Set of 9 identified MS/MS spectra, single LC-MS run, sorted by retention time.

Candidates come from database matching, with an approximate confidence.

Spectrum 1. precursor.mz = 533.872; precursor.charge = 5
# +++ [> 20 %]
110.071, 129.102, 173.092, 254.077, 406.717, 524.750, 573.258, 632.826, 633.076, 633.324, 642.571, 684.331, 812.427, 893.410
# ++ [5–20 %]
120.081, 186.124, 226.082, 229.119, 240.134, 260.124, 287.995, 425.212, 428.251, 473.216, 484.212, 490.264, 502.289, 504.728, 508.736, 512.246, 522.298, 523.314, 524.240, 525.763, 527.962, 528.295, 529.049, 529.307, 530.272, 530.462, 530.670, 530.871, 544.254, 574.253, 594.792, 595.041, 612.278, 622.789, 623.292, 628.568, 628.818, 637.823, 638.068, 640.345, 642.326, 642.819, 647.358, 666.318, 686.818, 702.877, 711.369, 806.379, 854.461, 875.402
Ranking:
1. HPDRHSGASAEVQKEEEKKFKEV (prob. 0.90)
Fragment ions: 110.071 = imm. H, 120.081 = imm. F, 229.119 = y2-H2O, 473.216 = b9(2+), 508.736 = b10(2+), 522.298 = y4, 530.272 = parent-H2O(5+), 530.462 = parent-NH3(5+), 573.258 = b11(2+), 622.789 = b12(2+), 623.292 = b12(2+) isotope, 647.358 = y10(2+), 686.818 = b13(2+), 702.877 = y11-NH3(2+), 806.379 = b15-H2O(2+)

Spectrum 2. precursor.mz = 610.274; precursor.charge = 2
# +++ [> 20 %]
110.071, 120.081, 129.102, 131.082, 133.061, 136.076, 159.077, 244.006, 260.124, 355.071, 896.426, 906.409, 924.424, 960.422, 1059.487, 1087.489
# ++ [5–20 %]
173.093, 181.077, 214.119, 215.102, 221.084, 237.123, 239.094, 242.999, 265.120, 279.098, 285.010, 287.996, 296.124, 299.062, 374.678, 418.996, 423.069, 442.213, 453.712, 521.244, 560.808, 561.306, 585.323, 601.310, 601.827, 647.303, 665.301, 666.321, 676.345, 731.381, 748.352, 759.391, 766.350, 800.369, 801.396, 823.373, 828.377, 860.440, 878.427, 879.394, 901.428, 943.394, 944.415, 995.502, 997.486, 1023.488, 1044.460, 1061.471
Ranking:
1. SATPRYM[Oxidation]TYN (prob. 0.99)
Fragment ions: 131.082 = a2, 133.061 = y1, 136.076 = imm. Y, 159.077 = b2, 173.093 = int. AT, 237.123 = int. TY-CO, 260.124 = b3, 265.120 = int. TY, 279.098 = y2-NH3, 296.124 = y2, 453.712 = b8-H2O(2+), 676.345 = b6, 823.373 = b7, 828.377 = int. PRYM[Oxidation]TY, 896.426 = a8, 906.409 = b8-H2O, 924.424 = b8, 943.394 = y7-NH3, 960.422 = y7, 1023.488 = b9-CH4SO, 1059.487 = a9, 1061.471 = y8, 1087.489 = b9

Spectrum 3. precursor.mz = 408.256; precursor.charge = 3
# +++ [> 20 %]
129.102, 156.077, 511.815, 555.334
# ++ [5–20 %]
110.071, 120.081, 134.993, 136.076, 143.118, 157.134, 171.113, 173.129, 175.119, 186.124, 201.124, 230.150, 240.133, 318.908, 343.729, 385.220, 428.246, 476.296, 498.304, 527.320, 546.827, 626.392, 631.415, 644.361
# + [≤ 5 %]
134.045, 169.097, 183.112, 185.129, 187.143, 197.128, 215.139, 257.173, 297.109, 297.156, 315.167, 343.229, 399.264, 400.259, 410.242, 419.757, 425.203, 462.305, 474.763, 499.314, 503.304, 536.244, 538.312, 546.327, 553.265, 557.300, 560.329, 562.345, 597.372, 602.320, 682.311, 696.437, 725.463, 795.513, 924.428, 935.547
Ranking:
1. VAEKVVVITKH (prob. 0.99)
Fragment ions: 110.071 = imm. H, 143.118 = a2, 156.077 = y1, 171.113 = b2, 385.220 = y3, 410.242 = b4-H2O, 428.246 = b4, 462.305 = y8(2+), 498.304 = y4, 527.320 = b5, 562.345 = y10(2+), 597.372 = y5, 626.392 = b6, 696.437 = y6, 725.463 = b7, 795.513 = y7

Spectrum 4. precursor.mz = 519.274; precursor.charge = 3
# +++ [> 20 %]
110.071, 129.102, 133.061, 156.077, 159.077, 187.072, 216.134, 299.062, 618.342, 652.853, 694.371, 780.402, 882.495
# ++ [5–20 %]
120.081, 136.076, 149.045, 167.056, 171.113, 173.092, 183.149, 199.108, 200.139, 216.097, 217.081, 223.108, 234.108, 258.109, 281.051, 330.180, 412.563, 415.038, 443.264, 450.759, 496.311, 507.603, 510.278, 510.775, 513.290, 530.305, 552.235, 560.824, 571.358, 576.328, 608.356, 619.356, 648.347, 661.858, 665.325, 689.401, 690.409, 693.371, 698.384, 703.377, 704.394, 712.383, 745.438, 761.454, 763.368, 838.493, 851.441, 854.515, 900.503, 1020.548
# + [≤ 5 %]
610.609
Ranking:
1. SKNLKLGIHEDSTN (prob. 0.99)
Fragment ions: 110.071 = imm. H, 133.061 = y1, 199.108 = b2-NH3, 216.097 = y2-H2O, 216.134 = b2, 217.081 = y2-NH3, 234.108 = y2, 330.180 = b3, 443.264 = b4, 496.311 = b9(2+), 560.824 = b10(2+), 571.358 = b5, 618.342 = b11(2+), 652.853 = b12-H2O(2+), 661.858 = b12(2+), 703.377 = b13-H2O(2+), 712.383 = b13(2+)
Likely interfering peptide: DAASYQRLN/2 at m/z 519.26, with 187.072 = b2, 258.109 = b3, 530.305 = y4, 693.371 = y5, 780.402 = y6, 851.441 = y7

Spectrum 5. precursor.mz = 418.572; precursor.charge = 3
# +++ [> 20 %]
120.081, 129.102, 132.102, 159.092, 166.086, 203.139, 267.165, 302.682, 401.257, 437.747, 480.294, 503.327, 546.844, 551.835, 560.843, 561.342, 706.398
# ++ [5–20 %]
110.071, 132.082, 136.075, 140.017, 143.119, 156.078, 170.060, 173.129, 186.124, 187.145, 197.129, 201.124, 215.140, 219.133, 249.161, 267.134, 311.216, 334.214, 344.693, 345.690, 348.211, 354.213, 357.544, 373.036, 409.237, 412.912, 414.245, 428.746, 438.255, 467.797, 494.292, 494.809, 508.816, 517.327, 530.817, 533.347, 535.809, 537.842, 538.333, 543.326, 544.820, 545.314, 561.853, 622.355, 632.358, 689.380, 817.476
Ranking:
1. RKEFAGKGLTF (prob. 0.99)
Fragment ions: 120.081 = imm. F, 166.086 = y1, 267.134 = y2, 302.682 = y6-H2O(2+), 409.237 = b7(2+), 414.245 = b3, 428.746 = b8-H2O(2+), 437.747 = b8(2+), 494.292 = b9(2+), 535.809 = b10-H2O(2+), 544.820 = b10(2+), 622.355 = y6, 632.358 = b5, 689.380 = b6, 817.476 = b7

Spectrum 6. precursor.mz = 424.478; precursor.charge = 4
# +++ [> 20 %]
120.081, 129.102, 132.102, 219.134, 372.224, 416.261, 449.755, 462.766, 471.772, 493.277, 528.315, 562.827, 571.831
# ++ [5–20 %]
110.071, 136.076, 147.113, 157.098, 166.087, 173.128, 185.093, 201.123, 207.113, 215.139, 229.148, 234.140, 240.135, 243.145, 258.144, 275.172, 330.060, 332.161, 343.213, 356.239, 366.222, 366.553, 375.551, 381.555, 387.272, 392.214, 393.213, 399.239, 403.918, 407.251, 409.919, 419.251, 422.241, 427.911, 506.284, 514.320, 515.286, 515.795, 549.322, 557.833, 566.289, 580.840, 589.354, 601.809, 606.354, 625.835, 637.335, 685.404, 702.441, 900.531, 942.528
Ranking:
1. PSFLGKRTDEAAFQK (prob. 0.99)
Fragment ions: 120.081 = imm. F, 129.102 = y1-H2O, 147.113 = y1, 157.098 = a2, 185.093 = b2, 258.144 = y2-NH3, 275.172 = y2, 332.161 = b3, 422.241 = y3, 493.277 = y4, 566.289 = b10(2+), 601.809 = b11(2+), 625.835 = y11(2+), 637.335 = b12(2+)
Likely interfering peptide: RAKESLKELSL/3 at m/z 425.25, with 132.102 = y1, 219.134 = y2, 356.239 = b3, 589.354 = y5, 685.404 = b6, 702.441 = y6

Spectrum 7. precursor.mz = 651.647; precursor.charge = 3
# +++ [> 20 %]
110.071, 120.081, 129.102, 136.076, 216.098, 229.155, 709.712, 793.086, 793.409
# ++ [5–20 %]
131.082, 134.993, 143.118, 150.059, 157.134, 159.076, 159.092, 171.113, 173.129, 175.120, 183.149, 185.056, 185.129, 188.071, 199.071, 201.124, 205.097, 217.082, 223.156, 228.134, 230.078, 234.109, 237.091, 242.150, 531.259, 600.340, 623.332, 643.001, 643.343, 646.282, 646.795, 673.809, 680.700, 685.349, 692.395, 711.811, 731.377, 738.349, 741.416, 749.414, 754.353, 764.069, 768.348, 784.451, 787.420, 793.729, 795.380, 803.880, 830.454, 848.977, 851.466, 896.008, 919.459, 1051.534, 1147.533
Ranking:
1. GRMSMKEVDEQMLAIQS (prob. 0.90)
Fragment ions: 216.098 = y2-H2O, 217.082 = y2-NH3, 234.109 = y2, 646.282 = b11(2+), 711.811 = b12(2+), 768.348 = b13(2+), 803.880 = b14(2+), 919.459 = b8

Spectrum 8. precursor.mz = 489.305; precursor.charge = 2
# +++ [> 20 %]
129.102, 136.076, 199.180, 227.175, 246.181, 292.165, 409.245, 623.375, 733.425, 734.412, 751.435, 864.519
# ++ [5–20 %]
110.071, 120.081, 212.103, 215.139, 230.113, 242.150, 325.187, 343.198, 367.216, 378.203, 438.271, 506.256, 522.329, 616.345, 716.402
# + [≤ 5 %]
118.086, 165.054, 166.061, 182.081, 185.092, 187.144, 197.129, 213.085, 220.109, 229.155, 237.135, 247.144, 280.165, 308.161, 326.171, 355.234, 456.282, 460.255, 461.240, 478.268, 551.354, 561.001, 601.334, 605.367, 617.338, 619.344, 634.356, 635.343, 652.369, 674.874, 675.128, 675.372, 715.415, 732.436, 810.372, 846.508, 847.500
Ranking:
1. LLQTLYKV (prob. 0.99)
Fragment ions: 118.086 = y1, 136.076 = imm. Y, 187.144 = int. TL-CO, 197.129 = int. TL-H2O, 199.180 = a2, 212.103 = int. QT-H2O, 215.139 = int. TL, 227.175 = b2, 229.155 = y2-NH3, 230.113 = int. QT, 242.150 = int. LQ, 246.181 = y2, 292.165 = int. YK, 325.187 = int. LQT-H2O, 343.198 = int. LQT, 355.234 = b3, 367.216 = y6-H2O(2+), 378.203 = int. TLY, 409.245 = y3, 438.271 = b4-H2O, 456.282 = b4, 522.329 = y4, 551.354 = b5-H2O, 605.367 = y5-H2O, 623.375 = y5, 732.436 = b6, 733.425 = y6-H2O, 734.412 = y6-NH3, 751.435 = y6, 846.508 = y7-H2O, 847.500 = y7-NH3, 864.519 = y7

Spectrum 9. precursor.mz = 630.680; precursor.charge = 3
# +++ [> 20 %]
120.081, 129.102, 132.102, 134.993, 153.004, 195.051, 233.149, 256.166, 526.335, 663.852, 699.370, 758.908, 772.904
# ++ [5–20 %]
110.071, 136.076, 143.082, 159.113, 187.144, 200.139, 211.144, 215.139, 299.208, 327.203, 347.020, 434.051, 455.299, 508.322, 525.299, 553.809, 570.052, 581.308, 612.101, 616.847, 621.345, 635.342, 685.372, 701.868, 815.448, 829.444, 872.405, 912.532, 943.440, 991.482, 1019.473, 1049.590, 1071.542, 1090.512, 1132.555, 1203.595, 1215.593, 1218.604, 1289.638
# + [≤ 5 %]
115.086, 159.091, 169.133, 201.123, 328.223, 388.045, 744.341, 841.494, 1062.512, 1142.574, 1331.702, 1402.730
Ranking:
1. AALAKAPFAAHGYGAFLTL (prob. 0.99)
Fragment ions: 110.071 = imm. H, 115.086 = a2, 120.081 = imm. F, 132.102 = y1, 136.076 = imm. Y, 143.082 = b2, 200.139 = int. AK, 215.139 = y2-H2O, 233.149 = y2, 256.166 = b3, 299.208 = a4, 327.203 = b4, 328.223 = y3-H2O, 455.299 = b5, 508.322 = b6-H2O, 525.299 = b11(2+), 526.335 = b6, 553.809 = b12(2+), 635.342 = b13(2+), 663.852 = b14(2+), 699.370 = b15(2+), 772.904 = b16(2+), 829.444 = b17(2+), 841.494 = b9, 912.532 = b10, 1049.590 = b11

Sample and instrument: Species listed for the study: Escherichia coli and Homo sapiens. There was no protease digestion in this experiment. Peptides were fragmented with HCD and the spectra were recorded on Orbitrap Exploris 480.